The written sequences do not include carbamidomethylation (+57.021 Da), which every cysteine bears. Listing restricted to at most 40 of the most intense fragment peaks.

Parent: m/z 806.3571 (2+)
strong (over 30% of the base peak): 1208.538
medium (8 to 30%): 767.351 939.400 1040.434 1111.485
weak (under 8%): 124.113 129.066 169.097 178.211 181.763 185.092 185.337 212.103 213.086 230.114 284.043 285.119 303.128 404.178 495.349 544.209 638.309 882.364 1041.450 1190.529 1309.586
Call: SSQTPATGDEGFQMR
Estimated confidence: 99%
Modified residues: none
Elemental formula: C65H102N20O26S
Calculated monoisotopic mass: 1610.6995 Da
Precursor neutral mass: 1610.700 Da
Order taken from the database: S1-Q3, A6-T7, G8-D9, G11-R15
Assignments:
- 169.097: internal PA
- 212.103: internal QT-H2O
- 230.114: internal QT
- 285.119: b3-H2O
- 303.128: b3
- 404.178: b4
- 638.309: y5
- 767.351: y6
- 939.400: y8
- 1111.485: y10
- 1190.529: y11-H2O
- 1208.538: y11
- 1309.586: y12

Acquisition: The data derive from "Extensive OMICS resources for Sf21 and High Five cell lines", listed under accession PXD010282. Species in the dataset: Spodoptera frugiperda and Trichoplusia ni. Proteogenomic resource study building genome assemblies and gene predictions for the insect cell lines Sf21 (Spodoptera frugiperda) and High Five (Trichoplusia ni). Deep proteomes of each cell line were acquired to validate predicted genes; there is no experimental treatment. Experimental condition: strain: High Five; material: cells; extract: tryptic peptides, high pH reversed-phase prefractionated; method: MaxQuant Andromeda peak list, HCD FTMS. Digestion enzyme: trypsin. The software merged each recognised isotope cluster into one peak at charge 1.